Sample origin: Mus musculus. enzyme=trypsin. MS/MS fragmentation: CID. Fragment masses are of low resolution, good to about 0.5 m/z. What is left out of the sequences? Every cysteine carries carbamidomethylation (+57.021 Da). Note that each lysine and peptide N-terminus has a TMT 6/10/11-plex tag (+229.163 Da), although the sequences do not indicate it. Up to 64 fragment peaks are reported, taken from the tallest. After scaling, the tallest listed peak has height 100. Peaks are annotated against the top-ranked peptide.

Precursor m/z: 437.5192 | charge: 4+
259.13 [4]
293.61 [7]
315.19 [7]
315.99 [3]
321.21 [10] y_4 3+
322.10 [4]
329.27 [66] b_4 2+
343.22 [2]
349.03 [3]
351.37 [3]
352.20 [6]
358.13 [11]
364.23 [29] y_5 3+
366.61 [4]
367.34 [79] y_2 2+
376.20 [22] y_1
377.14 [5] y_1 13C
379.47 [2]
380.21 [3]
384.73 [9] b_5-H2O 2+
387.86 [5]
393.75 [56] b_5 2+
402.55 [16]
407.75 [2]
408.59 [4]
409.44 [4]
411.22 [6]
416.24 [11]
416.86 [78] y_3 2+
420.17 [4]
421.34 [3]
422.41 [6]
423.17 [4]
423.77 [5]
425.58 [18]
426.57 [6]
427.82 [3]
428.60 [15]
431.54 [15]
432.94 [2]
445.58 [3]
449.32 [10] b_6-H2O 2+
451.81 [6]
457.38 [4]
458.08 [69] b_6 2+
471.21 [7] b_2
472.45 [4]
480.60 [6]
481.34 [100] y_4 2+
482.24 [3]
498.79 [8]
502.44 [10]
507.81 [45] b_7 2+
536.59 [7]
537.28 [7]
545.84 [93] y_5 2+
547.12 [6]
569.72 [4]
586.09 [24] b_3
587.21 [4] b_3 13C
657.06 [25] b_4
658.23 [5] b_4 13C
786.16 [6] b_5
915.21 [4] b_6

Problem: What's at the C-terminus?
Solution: It is lysine (K).

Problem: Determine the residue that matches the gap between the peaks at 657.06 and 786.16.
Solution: The spacing of 129.10 matches glutamate (E), whose residue mass is 129.04.

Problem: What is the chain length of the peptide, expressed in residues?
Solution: Number of residues: 9.

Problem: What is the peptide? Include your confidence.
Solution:
  LQDAEEVKK, probability 0.99

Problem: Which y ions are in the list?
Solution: y1, y2, y3, y4 and y5.